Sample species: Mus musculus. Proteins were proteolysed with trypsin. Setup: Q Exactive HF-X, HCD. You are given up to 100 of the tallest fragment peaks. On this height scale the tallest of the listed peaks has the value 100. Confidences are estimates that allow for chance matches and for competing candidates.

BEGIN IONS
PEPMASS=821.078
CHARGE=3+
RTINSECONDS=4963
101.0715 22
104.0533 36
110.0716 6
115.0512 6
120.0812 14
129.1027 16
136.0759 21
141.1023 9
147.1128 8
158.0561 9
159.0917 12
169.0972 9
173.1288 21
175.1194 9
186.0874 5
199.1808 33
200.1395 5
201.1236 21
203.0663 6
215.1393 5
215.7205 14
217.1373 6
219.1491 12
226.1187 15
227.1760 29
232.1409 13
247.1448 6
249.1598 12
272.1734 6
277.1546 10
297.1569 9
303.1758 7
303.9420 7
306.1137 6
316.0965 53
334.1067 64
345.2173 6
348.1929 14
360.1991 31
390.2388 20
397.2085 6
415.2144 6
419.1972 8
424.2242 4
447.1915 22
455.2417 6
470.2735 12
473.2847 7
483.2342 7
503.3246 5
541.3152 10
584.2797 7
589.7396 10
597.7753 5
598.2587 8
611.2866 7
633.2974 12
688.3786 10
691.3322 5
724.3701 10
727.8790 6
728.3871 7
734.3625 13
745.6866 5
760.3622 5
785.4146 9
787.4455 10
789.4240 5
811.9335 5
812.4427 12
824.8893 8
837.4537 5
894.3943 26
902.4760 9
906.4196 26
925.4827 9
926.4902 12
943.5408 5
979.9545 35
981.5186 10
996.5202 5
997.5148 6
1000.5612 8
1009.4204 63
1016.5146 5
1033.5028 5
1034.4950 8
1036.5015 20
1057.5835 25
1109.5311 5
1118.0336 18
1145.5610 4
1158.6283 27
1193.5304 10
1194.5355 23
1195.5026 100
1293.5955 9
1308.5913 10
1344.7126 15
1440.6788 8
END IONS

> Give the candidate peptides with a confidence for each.
ILYLFYEDMKENPKC(cam)EIQK - high

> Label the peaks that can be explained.
m/z 104.0533: Imm-M
m/z 979.9545: y15^2
m/z 199.1808: a2
m/z 227.1760: b2
m/z 906.4196: y14^2
m/z 101.0715: Imm-Q
m/z 136.0759: Imm-Y
m/z 390.2388: b3
m/z 1036.5015: y16^2
m/z 1118.0336: y17^2
m/z 129.1027: y1-18
m/z 120.0812: Imm-F
m/z 902.4760: y7
m/z 147.1128: y1
m/z 824.8893: y13^2
m/z 1016.5146: y8
m/z 691.3322: y16^3
m/z 745.6866: y17^3
m/z 503.3246: b4
m/z 760.3622: y12^2
m/z 1145.5610: y9
m/z 424.2242: int YLF
Looks chimeric with: DSMIWDC(cam)TC(cam)IGAGR/2 at m/z 821.35, with y1 175.1194, b2 203.0663, y2 232.1409, y3 303.1758, b3 334.1067, y4 360.1991, b4 447.1915, y5 473.2847, y7 734.3625, y8 894.3943, y9 1009.4204, y10 1195.5026, y11 1308.5913